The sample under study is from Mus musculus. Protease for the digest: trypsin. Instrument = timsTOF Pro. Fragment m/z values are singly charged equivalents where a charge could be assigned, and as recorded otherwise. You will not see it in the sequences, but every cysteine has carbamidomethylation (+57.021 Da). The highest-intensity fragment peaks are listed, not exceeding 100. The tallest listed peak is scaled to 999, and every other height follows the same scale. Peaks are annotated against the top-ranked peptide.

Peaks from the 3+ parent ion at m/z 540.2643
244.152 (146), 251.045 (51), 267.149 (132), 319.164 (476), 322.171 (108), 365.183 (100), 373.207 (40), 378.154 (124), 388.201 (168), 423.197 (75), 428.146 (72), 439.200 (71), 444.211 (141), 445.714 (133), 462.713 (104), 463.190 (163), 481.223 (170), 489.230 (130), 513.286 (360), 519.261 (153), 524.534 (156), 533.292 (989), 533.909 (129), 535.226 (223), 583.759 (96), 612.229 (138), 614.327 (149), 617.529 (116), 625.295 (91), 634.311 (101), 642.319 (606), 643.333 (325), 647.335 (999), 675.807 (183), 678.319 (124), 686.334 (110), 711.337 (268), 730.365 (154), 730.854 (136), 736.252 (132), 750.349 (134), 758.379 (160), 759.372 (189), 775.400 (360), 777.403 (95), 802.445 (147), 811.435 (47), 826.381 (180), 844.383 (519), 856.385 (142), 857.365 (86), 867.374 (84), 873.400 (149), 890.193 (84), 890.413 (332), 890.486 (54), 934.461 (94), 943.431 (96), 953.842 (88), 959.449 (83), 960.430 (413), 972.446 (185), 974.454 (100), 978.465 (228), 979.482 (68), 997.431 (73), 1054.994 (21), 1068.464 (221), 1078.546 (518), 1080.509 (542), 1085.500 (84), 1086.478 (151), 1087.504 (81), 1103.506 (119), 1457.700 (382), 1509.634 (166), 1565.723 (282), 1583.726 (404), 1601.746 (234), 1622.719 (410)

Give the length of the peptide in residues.
Its length is 13 residues.

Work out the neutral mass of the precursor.
In daltons, 1617.771, from (m/z − 1.00728) × 3.

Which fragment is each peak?
319.164	y3
533.292	y4
267.149	y4 2+
647.335	y5
775.400	y6
388.201	y6 2+
890.413	y7
445.714	y7 2+
489.230	y8 2+
513.286	b4
642.319	b5
365.183	b6 2+
844.383	b7
972.446	b8
1086.478	b9
758.379	y6-NH3
873.400	y7-NH3
959.449	y8-H2O
960.430	y8-NH3
675.807	y11-H2O 2+
711.337	b6-H2O
826.381	b7-H2O
1068.464	b9-H2O
535.226	b9-NH3 2+
614.327	a5
444.211	internal-NK[+86.0368]D

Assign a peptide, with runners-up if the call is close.
* HLVYESDQNK[+86.0368]DGK (0.85)
* HLVYESDQNKDGK[+86.0368] (0.05)
Too few site-determining ions to place the modification firmly.

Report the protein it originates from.
Calumenin (Calu, O35887), residues 272 to 284.